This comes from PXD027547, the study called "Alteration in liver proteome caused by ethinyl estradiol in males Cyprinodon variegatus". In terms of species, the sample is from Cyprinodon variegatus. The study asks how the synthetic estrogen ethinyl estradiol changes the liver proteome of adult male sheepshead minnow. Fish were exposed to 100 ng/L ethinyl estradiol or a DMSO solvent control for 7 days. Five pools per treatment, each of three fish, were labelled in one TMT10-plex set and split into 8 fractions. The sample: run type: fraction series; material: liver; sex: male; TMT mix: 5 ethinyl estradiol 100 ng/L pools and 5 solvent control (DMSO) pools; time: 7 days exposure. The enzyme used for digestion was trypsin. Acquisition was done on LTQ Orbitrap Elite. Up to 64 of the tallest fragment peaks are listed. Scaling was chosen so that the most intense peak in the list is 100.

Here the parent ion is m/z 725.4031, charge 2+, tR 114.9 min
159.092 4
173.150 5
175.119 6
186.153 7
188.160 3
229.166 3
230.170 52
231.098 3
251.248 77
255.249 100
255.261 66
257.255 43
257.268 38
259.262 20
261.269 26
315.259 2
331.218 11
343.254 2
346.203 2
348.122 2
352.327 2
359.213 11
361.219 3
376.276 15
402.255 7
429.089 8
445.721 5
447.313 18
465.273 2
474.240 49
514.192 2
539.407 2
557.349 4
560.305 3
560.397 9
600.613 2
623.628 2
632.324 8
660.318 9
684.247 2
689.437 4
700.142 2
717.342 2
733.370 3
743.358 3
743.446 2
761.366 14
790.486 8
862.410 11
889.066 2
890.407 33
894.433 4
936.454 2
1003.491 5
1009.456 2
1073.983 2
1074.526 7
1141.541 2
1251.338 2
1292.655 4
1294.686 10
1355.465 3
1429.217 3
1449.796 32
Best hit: [TMT6plex]-EDWTEIAK[TMT6plex] - 99%
Modified residues: a TMT 6/10/11-plex tag on the N-terminus and a TMT 6/10/11-plex tag on K8; Calculated monoisotopic mass: 1448.7917 Da; Precursor error: -0.0 ppm; Matched intensity: 39%; Bond coverage: 7 of 7; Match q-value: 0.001; Protein match: Dihydropyrimidine dehydrogenase [NADP(+)] (A0A3Q2ED11); Residues: 648-655; Species: Cyprinodon variegatus; Measured neutral mass: 1448.792 Da; Order taken from the database: none
Identified fragments: intact tag 230.170, b2 474.240, b5 890.407, parent 1449.796, y2 447.313, y1 376.276, b4 761.366, b1 359.213, a1 331.218, a5 862.410, y3 560.397, b3 660.318, y5 790.486, a3 632.324, b7 1074.526, b6 1003.491, y4 689.437, imm. W 159.092, a4 733.370, b4-H2O 743.358